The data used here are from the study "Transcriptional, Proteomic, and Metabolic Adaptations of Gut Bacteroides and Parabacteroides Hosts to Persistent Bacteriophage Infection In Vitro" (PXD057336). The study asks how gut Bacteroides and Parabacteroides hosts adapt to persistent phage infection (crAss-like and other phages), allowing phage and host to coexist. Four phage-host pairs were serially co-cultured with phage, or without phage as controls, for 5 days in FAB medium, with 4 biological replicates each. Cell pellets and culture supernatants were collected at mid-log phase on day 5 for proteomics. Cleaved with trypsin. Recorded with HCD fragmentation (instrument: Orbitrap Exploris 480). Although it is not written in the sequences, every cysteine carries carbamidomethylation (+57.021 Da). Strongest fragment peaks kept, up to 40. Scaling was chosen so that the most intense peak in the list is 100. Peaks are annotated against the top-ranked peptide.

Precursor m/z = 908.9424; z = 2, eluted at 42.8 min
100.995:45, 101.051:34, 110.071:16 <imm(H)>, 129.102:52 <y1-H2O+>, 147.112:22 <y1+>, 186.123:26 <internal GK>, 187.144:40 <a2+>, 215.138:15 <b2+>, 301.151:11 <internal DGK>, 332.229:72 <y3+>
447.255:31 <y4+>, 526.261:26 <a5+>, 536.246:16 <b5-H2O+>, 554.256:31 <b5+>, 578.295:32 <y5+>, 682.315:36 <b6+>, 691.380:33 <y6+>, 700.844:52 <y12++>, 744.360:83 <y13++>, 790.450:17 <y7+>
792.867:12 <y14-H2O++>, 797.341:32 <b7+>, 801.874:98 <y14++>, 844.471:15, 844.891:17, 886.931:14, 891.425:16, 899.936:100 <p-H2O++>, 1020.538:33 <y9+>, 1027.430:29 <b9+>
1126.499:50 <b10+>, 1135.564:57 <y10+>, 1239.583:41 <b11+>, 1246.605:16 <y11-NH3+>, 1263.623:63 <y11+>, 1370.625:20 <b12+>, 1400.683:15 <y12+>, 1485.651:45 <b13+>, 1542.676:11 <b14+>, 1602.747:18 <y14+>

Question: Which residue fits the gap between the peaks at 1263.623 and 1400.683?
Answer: The difference is 137.060, which corresponds to histidine (H), residue mass 137.059.

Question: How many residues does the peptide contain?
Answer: 16 residues long.

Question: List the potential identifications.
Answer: TIDSHQDTEVLMDGKK (99%)

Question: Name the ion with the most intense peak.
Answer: The identity of the m/z 899.936 peak is p-H2O++: the whole peptide after loss of water.

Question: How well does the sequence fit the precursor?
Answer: Using the theoretical m/z of 908.9409, one obtains an error of +1.6 ppm.